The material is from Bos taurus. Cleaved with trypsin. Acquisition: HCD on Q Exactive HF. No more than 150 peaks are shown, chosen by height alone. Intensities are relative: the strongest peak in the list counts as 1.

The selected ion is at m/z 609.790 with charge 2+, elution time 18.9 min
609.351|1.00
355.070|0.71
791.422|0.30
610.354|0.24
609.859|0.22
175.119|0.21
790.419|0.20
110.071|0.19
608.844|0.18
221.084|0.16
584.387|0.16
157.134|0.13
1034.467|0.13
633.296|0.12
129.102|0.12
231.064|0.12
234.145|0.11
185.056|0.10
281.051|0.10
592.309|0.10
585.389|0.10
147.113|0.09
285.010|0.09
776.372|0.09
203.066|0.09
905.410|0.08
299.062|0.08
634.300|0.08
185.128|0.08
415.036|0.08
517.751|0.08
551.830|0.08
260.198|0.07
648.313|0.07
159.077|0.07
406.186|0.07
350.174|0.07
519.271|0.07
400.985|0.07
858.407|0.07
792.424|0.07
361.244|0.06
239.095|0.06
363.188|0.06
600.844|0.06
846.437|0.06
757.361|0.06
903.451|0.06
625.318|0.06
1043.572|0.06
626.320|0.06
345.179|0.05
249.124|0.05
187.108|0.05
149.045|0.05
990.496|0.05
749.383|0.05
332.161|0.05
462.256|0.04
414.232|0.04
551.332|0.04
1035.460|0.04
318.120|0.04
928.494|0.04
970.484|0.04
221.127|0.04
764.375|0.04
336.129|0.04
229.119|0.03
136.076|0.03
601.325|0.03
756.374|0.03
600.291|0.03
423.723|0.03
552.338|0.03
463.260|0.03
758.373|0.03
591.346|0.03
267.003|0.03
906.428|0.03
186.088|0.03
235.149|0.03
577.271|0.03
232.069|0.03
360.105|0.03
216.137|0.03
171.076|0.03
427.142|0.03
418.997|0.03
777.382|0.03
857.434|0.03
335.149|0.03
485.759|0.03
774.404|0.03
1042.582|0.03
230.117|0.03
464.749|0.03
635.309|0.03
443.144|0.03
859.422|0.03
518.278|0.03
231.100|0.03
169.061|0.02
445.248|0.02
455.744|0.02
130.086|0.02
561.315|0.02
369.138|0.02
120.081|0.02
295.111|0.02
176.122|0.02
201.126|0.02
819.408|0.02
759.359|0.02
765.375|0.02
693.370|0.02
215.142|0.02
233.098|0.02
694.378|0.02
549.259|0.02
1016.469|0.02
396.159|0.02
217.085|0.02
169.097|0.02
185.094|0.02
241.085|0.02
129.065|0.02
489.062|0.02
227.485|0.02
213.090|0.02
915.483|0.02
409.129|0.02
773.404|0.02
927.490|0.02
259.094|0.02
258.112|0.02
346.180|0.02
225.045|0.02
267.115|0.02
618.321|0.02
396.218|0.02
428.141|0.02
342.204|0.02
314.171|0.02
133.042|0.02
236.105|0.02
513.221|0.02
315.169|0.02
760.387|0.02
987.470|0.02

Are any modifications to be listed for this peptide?
Yes. Modification list: carbamidomethylation on C9.

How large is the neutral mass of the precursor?
Multiplying (m/z − 1.00728) by 2 gives a neutral mass of 1217.565 Da.

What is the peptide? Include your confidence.
ALEEQEIAC(+57.02)R (0.99)

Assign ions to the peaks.
133.042: imm(C(cam))
157.134: a2
175.119: y1
176.122: y1+i
185.128: b2
314.171: b3
318.120: y2-NH3
335.149: y2
406.186: y3
519.271: y4
648.313: y5
776.372: y6
777.382: y6+i
905.410: y7

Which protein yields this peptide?
Procollagen galactosyltransferase 1 (COLGALT1, A5PK45), residues 362 to 371.

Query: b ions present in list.
b2 and b3.

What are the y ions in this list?
y1, y2, y3, y4, y5, y6 and y7.

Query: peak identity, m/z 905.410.
mz=905.410; ion=y7; description=the last 7 residues (EQEIACR), charge 1+